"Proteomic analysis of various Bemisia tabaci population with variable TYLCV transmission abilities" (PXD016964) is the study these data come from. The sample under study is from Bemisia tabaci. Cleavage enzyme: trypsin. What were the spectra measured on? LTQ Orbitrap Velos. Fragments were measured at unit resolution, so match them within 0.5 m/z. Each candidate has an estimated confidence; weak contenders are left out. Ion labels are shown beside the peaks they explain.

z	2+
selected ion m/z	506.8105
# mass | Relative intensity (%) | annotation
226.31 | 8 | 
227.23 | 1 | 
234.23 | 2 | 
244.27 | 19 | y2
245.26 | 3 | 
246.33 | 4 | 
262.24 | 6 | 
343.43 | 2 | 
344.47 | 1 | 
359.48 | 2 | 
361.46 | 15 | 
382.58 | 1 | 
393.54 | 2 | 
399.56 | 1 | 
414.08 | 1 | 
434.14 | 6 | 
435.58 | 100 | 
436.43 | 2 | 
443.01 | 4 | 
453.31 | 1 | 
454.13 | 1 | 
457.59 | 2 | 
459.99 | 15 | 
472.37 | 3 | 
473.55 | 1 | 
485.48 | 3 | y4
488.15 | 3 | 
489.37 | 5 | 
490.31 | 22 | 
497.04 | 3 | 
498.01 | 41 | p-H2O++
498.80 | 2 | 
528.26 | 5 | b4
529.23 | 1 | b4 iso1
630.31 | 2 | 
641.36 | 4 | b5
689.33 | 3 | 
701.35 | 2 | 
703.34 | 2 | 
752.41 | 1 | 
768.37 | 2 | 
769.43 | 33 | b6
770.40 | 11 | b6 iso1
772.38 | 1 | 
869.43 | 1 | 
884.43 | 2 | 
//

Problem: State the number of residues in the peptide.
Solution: Length: 8 residues.

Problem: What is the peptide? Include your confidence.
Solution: RIEELKPK (0.99)

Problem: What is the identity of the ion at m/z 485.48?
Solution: The ion y4 gives the peak at m/z 485.48; it corresponds to the last 4 residues (LKPK), charge 1+.

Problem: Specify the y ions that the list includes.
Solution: y2 and y4.

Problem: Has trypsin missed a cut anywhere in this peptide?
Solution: Uncut after R1; total 1.

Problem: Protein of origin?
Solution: Mesencephalic astrocyte-derived neurotrophic factor homolog (BEMITA_LOCUS3657, A0A9P0A6D9), residues 162 to 169.